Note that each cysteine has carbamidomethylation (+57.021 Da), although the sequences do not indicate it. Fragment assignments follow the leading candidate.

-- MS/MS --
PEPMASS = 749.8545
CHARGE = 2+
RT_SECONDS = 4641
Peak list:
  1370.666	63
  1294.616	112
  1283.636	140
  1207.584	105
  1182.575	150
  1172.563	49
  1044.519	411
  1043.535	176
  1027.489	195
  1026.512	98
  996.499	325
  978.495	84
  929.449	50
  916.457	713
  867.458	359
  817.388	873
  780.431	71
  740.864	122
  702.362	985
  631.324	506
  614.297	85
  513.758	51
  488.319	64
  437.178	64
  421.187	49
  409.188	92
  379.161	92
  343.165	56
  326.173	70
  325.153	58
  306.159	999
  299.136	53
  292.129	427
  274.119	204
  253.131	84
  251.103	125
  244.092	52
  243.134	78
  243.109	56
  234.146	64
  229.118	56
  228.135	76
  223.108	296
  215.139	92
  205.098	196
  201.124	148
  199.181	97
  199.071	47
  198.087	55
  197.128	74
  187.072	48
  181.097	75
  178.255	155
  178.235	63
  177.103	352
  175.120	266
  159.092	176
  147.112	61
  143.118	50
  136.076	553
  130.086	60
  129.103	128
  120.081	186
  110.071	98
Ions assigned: 120.081: imm(F), 136.076: imm(Y), 175.120: y1, 177.103: a2, 187.072: int(DA), 201.124: int(LD-CO), 205.098: b2, 223.108: int(SY-CO), 228.135: int(QV), 229.118: int(LD), 251.103: int(SY), 274.119: b3-H2O, 292.129: b3, 306.159: y2, 326.173: int(PLD), 379.161: int(SYQ), 421.187: y3, 437.178: b4-H2O, 513.758: y9-H2O²⁺, 614.297: y5-NH3, 631.324: y5, 702.362: y6, 817.388: y7, 916.457: y8, 1026.512: y9-H2O, 1027.489: y9-NH3, 1044.519: y9, 1207.584: y10, 1294.616: y11
Shortlist:
  GFSYQVDAPLDMR | 0.99
Chemical formula: C66H99N17O21S
Explained intensity: 71%
Cleavages seen: 10 of 12
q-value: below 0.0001
Measured neutral mass: 1497.694 Da
Order not shown by the fragments: G1-F2, P9-L10

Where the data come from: Sample species: Moorella thermoacetica ATCC 39073. Protein cleavage by trypsin. Fragmentation by HCD; spectra measured on Orbitrap Fusion Lumos.